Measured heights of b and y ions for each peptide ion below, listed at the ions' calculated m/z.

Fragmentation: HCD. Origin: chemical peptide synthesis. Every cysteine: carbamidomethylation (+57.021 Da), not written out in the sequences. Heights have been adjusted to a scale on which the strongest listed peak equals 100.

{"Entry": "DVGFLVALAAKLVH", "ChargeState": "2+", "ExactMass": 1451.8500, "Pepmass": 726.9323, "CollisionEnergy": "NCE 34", "peaks": [[156.077, 80, "y_1"], [215.103, 52, "b_2"], [255.145, 19, "y_2"], [272.124, 100, "b_3"], [368.229, 14, "y_3"], [376.245, 3, "y_7^2"], [411.763, 6, "y_8^2"], [419.193, 55, "b_4"], [461.298, 7, "y_9^2"], [496.324, 17, "y_4"], [517.840, 6, "y_10^2"], [532.277, 32, "b_5"], [567.361, 21, "y_5"], [591.374, 3, "y_11^2"], [619.885, 4, "y_12^2"], [631.345, 8, "b_6"], [638.398, 31, "y_6"], [702.382, 7, "b_7"], [751.482, 26, "y_7"], [815.466, 3, "b_8"], [822.520, 55, "y_8"], [886.503, 3, "b_9"], [921.588, 36, "y_9"], [957.540, 1, "b_10"], [1034.672, 20, "y_10"], [1181.740, 2, "y_11"], [1198.719, 6, "b_12"], [1238.762, 4, "y_12"], [1297.788, 4, "b_13"]]}

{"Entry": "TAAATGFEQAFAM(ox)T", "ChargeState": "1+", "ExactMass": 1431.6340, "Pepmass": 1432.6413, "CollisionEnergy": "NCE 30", "peaks": [[173.092, 16, "b_2"], [244.129, 39, "b_3"], [267.101, 54, "y_2"], [315.166, 17, "b_4"], [338.138, 21, "y_3"], [416.214, 34, "b_5"], [473.235, 26, "b_6"], [485.206, 43, "y_4"], [620.304, 78, "b_7"], [684.302, 22, "y_6"], [749.346, 63, "b_8"], [877.405, 57, "b_9"], [948.442, 100, "b_10"], [1017.435, 19, "y_9"]]}

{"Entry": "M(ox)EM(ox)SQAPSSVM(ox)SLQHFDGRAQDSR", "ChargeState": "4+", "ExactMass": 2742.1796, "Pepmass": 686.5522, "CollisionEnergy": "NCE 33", "peaks": [[175.119, 5, "y_1"], [262.151, 100, "y_2"], [277.085, 20, "b_2"], [395.202, 33, "y_7^2"], [396.855, 3, "y_10^3"], [424.121, 18, "b_3"], [452.715, 3, "y_8^2"], [477.236, 2, "y_12^3"], [506.247, 4, "y_13^3"], [511.153, 3, "b_4"], [526.249, 5, "y_9^2"], [555.258, 9, "y_14^3"], [576.274, 2, "y_5"], [588.281, 4, "y_15^3"], [594.779, 17, "y_10^2"], [617.292, 4, "y_16^3"], [639.211, 8, "b_5"], [658.808, 16, "y_11^2"], [678.653, 43, "y_18^3"], [702.332, 16, "y_19^3"], [710.248, 23, "b_6"], [715.350, 12, "y_12^2"], [758.866, 32, "y_13^2"], [789.396, 10, "y_7"], [832.384, 27, "y_14^2"], [881.918, 8, "y_15^2"], [925.434, 9, "y_16^2"], [968.950, 12, "y_17^2"], [1017.477, 23, "y_18^2"], [1052.995, 6, "y_19^2"]]}

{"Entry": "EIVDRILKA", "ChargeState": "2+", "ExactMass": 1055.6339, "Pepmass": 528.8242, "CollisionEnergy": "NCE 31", "peaks": [[218.150, 49, "y_2"], [243.134, 32, "b_2"], [300.713, 3, "y_5^2"], [331.234, 8, "y_3"], [342.202, 1, "b_3"], [358.227, 1, "y_6^2"], [363.711, 1, "b_6^2"], [407.761, 12, "y_7^2"], [444.318, 1, "y_4"], [457.229, 1, "b_4"], [464.303, 12, "y_8^2"], [484.300, 20, "b_8^2"], [600.419, 13, "y_5"], [613.330, 12, "b_5"], [715.446, 31, "y_6"], [726.414, 19, "b_6"], [814.515, 100, "y_7"], [839.499, 51, "b_7"], [927.599, 3, "y_8"], [967.594, 2, "b_8"]]}

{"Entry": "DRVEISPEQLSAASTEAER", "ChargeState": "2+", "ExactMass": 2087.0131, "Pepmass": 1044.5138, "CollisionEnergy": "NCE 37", "peaks": [[175.119, 100, "y_1"], [272.135, 19, "b_2"], [304.162, 7, "y_2"], [371.204, 9, "b_3"], [375.199, 40, "y_3"], [500.246, 40, "b_4"], [504.241, 6, "y_4"], [527.762, 7, "b_9^2"], [584.304, 12, "b_10^2"], [605.289, 10, "y_5"], [613.330, 17, "b_5"], [627.820, 5, "b_11^2"], [692.321, 12, "y_6"], [700.362, 34, "b_6"], [763.358, 15, "y_7"], [834.395, 14, "y_8"], [921.427, 29, "y_9"], [926.458, 27, "b_8"], [987.000, 89, "y_18^2"], [1034.511, 15, "y_10"], [1054.516, 21, "b_9"], [1162.570, 26, "y_11"], [1167.600, 8, "b_10"], [1325.670, 8, "b_12"], [1388.665, 50, "y_13"], [1475.697, 39, "y_14"], [1588.781, 16, "y_15"], [1713.829, 8, "b_16"], [1816.892, 11, "y_17"]]}

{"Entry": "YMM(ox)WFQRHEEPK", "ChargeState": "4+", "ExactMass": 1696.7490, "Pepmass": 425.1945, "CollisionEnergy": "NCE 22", "peaks": [[147.113, 6, "y_1"], [244.166, 25, "y_2"], [295.111, 2, "b_2"], [357.517, 1, "y_8^3"], [398.209, 2, "y_6^2"], [399.509, 2, "b_8^3"], [419.544, 15, "y_9^3"], [442.146, 2, "b_3"], [462.238, 18, "y_7^2"], [468.556, 59, "y_10^3"], [485.538, 15, "b_10^3"], [502.251, 2, "y_4"], [512.236, 100, "y_11^3"], [535.773, 14, "y_8^2"], [628.812, 14, "y_9^2"], [702.330, 10, "y_10^2"], [727.803, 4, "b_10^2"]]}

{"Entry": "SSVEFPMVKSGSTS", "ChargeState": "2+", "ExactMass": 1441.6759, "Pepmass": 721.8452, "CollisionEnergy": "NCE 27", "peaks": [[106.050, 1, "y_1"], [175.071, 3, "b_2"], [207.098, 3, "y_2"], [274.140, 7, "b_3"], [403.182, 24, "b_4"], [438.183, 1, "y_5"], [447.223, 11, "y_9^2"], [520.758, 8, "y_10^2"], [550.251, 9, "b_5"], [566.278, 14, "y_6"], [634.813, 1, "y_12^2"], [647.304, 4, "b_6"], [665.346, 5, "y_7"], [669.324, 1, "b_13^2"], [778.344, 1, "b_7"], [796.387, 5, "y_8"], [877.412, 2, "b_8"], [893.440, 100, "y_9"], [1005.507, 1, "b_9"], [1040.508, 24, "y_10"], [1149.561, 1, "b_11"], [1169.551, 9, "y_11"], [1236.593, 2, "b_12"], [1268.619, 1, "y_12"]]}

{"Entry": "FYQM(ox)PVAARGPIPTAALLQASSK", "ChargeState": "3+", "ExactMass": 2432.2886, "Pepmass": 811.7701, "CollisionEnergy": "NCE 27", "peaks": [[147.113, 4, "y_1"], [234.145, 2, "y_2"], [311.139, 9, "b_2"], [321.177, 3, "y_3"], [392.214, 2, "y_4"], [439.198, 20, "b_3"], [520.273, 4, "y_5"], [543.811, 12, "y_11^2"], [586.233, 16, "b_4"], [633.357, 4, "y_6"], [674.348, 4, "b_12^2"], [746.441, 3, "y_7"], [755.441, 2, "y_15^2"], [790.960, 4, "y_16^2"], [817.478, 4, "y_8"], [826.478, 12, "y_17^2"], [876.012, 4, "y_18^2"], [888.515, 3, "y_9"], [924.539, 100, "y_19^2"], [998.056, 22, "y_20^2"], [1021.548, 4, "b_19^2"], [1062.086, 10, "y_21^2"], [1086.615, 12, "y_11"], [1347.688, 3, "b_12"]]}

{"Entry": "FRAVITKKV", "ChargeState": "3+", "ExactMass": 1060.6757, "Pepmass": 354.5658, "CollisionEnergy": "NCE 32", "peaks": [[118.086, 7, "y_1"], [188.111, 3, "b_3^2"], [246.181, 71, "y_2"], [304.177, 40, "b_2"], [374.276, 12, "y_3"], [375.214, 55, "b_3"], [474.282, 100, "b_4"], [475.324, 13, "y_4"], [587.366, 9, "b_5"], [588.408, 4, "y_5"], [688.414, 4, "b_6"], [816.509, 8, "b_7"]]}

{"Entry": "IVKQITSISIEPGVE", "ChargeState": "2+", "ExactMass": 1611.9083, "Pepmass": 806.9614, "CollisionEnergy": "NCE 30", "peaks": [[148.060, 7, "y_1"], [213.160, 2, "b_2"], [247.129, 9, "y_2"], [304.150, 4, "y_3"], [341.255, 1, "b_3"], [401.203, 100, "y_4"], [442.284, 1, "b_8^2"], [469.313, 5, "b_4"], [485.800, 1, "b_9^2"], [530.246, 5, "y_5"], [542.342, 1, "b_10^2"], [582.397, 5, "b_5"], [606.864, 1, "b_11^2"], [683.445, 3, "b_6"], [683.901, 1, "b_13^2"], [700.885, 1, "y_13^2"], [730.362, 1, "y_7"], [770.477, 3, "b_7"], [883.561, 6, "b_8"], [970.593, 3, "b_9"], [1083.677, 2, "b_10"], [1212.720, 9, "b_11"], [1366.794, 1, "b_13"], [1400.763, 1, "y_13"]]}

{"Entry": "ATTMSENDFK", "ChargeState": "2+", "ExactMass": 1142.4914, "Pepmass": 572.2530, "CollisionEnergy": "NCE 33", "peaks": [[147.113, 10, "y_1"], [173.092, 22, "b_2"], [274.140, 5, "b_3"], [294.181, 35, "y_2"], [409.208, 6, "y_3"], [435.687, 3, "y_7^2"], [486.211, 2, "y_8^2"], [523.251, 14, "y_4"], [536.734, 1, "y_9^2"], [652.294, 13, "y_5"], [739.326, 100, "y_6"], [870.366, 49, "y_7"], [971.414, 56, "y_8"], [1072.462, 3, "y_9"]]}